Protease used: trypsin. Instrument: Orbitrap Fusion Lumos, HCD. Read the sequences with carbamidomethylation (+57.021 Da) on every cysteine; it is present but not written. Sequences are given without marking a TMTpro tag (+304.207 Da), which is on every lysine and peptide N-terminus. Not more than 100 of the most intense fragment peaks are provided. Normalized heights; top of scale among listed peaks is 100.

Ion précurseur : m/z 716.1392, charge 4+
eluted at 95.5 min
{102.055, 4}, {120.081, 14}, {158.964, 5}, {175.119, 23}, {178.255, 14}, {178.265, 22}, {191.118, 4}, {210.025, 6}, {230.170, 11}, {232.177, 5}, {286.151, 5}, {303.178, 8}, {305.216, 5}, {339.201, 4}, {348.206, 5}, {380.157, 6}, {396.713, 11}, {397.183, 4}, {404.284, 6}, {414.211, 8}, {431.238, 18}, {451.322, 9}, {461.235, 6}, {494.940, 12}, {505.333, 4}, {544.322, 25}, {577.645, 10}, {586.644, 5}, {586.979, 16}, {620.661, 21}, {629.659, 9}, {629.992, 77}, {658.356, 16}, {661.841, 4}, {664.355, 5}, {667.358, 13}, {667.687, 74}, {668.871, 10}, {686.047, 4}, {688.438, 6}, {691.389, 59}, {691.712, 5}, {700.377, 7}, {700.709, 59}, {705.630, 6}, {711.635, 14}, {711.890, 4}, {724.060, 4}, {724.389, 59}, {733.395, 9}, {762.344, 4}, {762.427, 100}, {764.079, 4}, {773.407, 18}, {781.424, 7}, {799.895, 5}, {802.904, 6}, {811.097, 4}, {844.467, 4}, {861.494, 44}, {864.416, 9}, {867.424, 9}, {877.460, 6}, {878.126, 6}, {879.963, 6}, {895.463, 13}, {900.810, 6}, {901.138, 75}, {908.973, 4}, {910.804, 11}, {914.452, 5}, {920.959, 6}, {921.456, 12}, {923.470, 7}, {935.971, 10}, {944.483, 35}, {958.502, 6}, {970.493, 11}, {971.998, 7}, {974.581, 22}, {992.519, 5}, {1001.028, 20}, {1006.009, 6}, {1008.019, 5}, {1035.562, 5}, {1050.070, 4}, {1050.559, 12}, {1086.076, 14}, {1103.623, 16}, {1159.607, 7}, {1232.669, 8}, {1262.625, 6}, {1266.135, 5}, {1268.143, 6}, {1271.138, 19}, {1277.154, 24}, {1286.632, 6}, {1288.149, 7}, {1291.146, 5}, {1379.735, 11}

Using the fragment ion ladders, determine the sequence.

The precursor ion (m/z 716.1392, charge 4+) has a neutral mass of 2860.528 Da.

We read the y series from the C-terminus, starting from water plus a proton (19.018):
y1 175.119: +156.101 = R
y2 303.178: +128.059 = Q
y3 431.238: +128.060 = Q
y4 544.322: +113.084 = L/I
y5 691.389: +147.067 = F
y6 762.427: +71.038 = A
y7 861.494: +99.067 = V
y8 974.581: +113.087 = L/I
y9 1103.623: +129.042 = E
y10 1232.669: +129.046 = E
y11 1379.735: +147.066 = F
The gap from the last y ion to the whole peptide (MH+) is 1481.80, which corresponds to unidentified residues

What the steps support is <gap 1481.80>FEELVAFLQQR; they leave the rest open. Mass does not tell L from I, so L stands for either.

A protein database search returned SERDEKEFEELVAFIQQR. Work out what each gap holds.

(tmtpro)-SERDEK(tmtpro)E weighs 1481.797, for the gap of 1481.80.
Whole peptide: calculated 2860.522 Da, measured 2860.528.

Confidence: firm, 99%
Fragment assignments:
102.055  imm. E
120.081  imm. F
175.119  y1
286.151  y2-NH3
303.178  y2
305.216  cleaved tag
339.201  b3^2
396.713  b4^2
414.211  y3-NH3
431.238  y3
461.235  b5^2
494.940  b7^3
544.322  y4
586.979  b9^3
629.992  b10^3
667.687  b11^3
668.871  b6-NH3^2
691.389  y5
700.709  b12^3
711.635  precursor-H2O^4
711.890  precursor-H2O^4+i
724.389  b13^3
733.395  b7-NH3^2
762.427  y6
773.407  b14^3
844.467  y7-NH3
861.494  y7
879.963  b9^2
921.456  b5
935.971  b10-NH3^2
944.483  b10^2
974.581  y8
992.519  b11-NH3^2
1001.028  b11^2
1035.562  y14^2
1050.559  b12^2
1086.076  b13^2
1103.623  y9
1159.607  b14^2
1232.669  y10
1379.735  y11